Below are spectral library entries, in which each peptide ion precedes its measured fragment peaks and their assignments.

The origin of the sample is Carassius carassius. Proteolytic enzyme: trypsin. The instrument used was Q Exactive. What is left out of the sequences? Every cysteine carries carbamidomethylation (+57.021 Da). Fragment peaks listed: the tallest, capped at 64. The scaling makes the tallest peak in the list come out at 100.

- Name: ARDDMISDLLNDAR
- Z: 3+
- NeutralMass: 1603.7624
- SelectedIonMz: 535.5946
(158.091; 1) = y1-17 | (162.647; 2)
(167.055; 7) | (175.119; 5) = y1
(199.180; 1) | (201.123; 1) = internal IS
(203.066; 2) = internal SD | (223.063; 1)
(239.095; 7) | (241.091; 1)
(246.132; 2) | (246.156; 41) = y2
(257.124; 1) | (281.051; 7)
(281.126; 4) | (294.658; 1) = y5^2+
(297.084; 1) | (299.027; 2)
(299.061; 76) | (316.149; 2) = internal ISD
(321.131; 7) | (332.820; 1)
(337.667; 3) | (343.172; 1) = b3
(344.976; 6) | (355.069; 2)
(359.027; 14) | (361.183; 7) = y3
(395.181; 2) = b7^2+ | (415.036; 26)
(453.257; 2) | (456.534; 2)
(458.198; 33) = b4 | (458.256; 2)
(475.225; 49) = y4 | (503.109; 9)
(550.849; 2) | (571.276; 2)
(588.309; 51) = y5 | (589.239; 59) = b5
(650.521; 2) | (650.618; 3)
(674.326; 6) | (675.343; 2)
(676.264; 2) | (701.393; 17) = y6
(702.315; 23) | (734.413; 2)
(789.350; 4) = b7 | (810.989; 2)
(816.417; 16) = y7 | (886.406; 2)
(903.452; 25) = y8 | (904.378; 100) = b8
(1017.461; 25) = b9 | (1404.352; 3)
(1418.057; 3)
//
ID confidence: near certain

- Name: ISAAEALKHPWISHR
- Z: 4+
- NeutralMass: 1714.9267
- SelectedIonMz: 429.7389
(159.076; 9) = internal SA | (162.378; 2)
(173.129; 6) = a2 | (175.119; 12) = y1
(201.087; 3) = internal AE | (208.953; 33)
(230.113; 3) = internal SAA | (231.124; 18)
(256.143; 2) = internal PW-28 | (272.124; 7) = internal AAE
(276.171; 4) | (276.207; 51)
(284.139; 10) = internal PW | (318.922; 8)
(342.214; 2) | (349.689; 2) = y5^2+
(358.213; 12) | (359.027; 37)
(359.170; 9) | (360.240; 3)
(361.220; 11) | (377.274; 3)
(385.205; 2) = internal AEAL | (399.211; 16) = y3
(409.766; 2) | (412.272; 3)
(414.269; 6) | (418.734; 4)
(432.272; 3) | (433.818; 3)
(441.224; 3) | (447.814; 4)
(457.740; 2) = y7-18^2+ | (474.304; 12)
(482.266; 4) = y12^3+ | (488.320; 2)
(489.337; 2) | (489.835; 4)
(496.344; 3) | (505.943; 4) = y13^3+
(506.606; 2) | (512.294; 29) = y4
(516.899; 2) | (530.852; 4)
(532.285; 3) | (539.858; 4)
(541.849; 2) | (546.859; 3)
(561.315; 4) | (587.337; 3) = y9^2+
(632.353; 10) | (635.368; 2)
(649.594; 4) | (687.375; 11) = y11^2+
(698.375; 16) = y5 | (703.386; 4)
(781.540; 7) | (790.416; 15)
(795.425; 100) = y6 | (932.480; 25) = y7
(1244.696; 21) = y10 | (1444.783; 35) = y12
(1602.850; 8) = y14 | (1648.103; 4)
//
ID confidence: near certain

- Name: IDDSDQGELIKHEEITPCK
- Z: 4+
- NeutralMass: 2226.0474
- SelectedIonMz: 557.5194
(157.747; 4) | (160.427; 3)
(162.535; 7) | (162.587; 3)
(171.077; 3) | (172.901; 3)
(175.072; 3) | (175.119; 9)
(183.112; 3) | (183.150; 4)
(185.056; 9) | (195.041; 4)
(198.124; 4) | (201.123; 9) = a2
(203.066; 5) | (204.136; 4)
(207.112; 4) | (226.155; 4)
(229.119; 5) = b2 | (230.077; 6)
(231.061; 10) | (279.983; 4)
(300.082; 5) | (345.663; 4)
(347.100; 5) | (384.492; 5)
(404.200; 32) = y3 | (418.684; 10)
(438.191; 6) | (488.245; 34)
(505.246; 10) = y4 | (507.238; 9) = y8^2+
(546.838; 6) | (555.615; 5)
(585.299; 100) | (592.347; 9)
(593.338; 5) | (650.077; 7)
(650.164; 8) | (653.323; 35)
(655.330; 4) | (667.313; 6) = b12-18^2+
(676.858; 6) | (699.992; 9)
(705.325; 9) = y18^3+ | (705.995; 6)
(720.850; 7) | (759.431; 9)
(766.417; 9) | (778.399; 8)
(795.436; 45) | (832.926; 19) = y14-17^2+
(841.434; 8) = y14^2+ | (922.415; 7)
(946.362; 8) | (974.507; 13)
(1013.451; 9) | (1017.485; 36)
(1141.561; 15) = y9 | (1553.807; 60) = y13
(1883.912; 22) = y16
//
ID confidence: near certain